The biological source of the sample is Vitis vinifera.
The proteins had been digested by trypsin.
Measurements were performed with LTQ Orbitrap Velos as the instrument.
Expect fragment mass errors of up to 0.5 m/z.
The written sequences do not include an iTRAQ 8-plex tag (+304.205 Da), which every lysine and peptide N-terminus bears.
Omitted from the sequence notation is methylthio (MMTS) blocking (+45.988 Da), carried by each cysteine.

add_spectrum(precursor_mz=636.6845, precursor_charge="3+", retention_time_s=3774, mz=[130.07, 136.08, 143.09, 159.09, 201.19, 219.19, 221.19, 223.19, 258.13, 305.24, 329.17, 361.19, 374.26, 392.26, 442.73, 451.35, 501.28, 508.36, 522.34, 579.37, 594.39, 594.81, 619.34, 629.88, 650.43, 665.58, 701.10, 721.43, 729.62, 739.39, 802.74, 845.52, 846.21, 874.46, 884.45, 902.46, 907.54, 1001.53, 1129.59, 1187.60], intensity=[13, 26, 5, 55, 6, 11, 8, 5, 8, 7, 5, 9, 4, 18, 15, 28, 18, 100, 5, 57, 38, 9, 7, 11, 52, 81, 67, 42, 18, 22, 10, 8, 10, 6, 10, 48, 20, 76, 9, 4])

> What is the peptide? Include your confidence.
  SPYSYVWAAAGK [almost certain]

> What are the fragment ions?
y1 = 451.35, y2 = 508.36, y3 = 579.37, y4 = 650.43, y5 = 721.43, y5^2 = 361.19, y6 = 907.54, b1 = 392.26, b4 = 739.39, b5 = 902.46, b6 = 1001.53, b6^2 = 501.28, b7 = 1187.60, b7^2 = 594.39, b8^2 = 629.88, b9^2 = 665.58, b10^2 = 701.10, b11^2 = 729.62, b5-H2O = 884.45, a5 = 874.46, immonium Y = 136.08, immonium W = 159.09

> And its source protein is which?
protein disulfide-isomerase (VIT_12s0059g01560, D7TEF8), residues 328 to 339.

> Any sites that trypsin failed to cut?
The peptide contains none.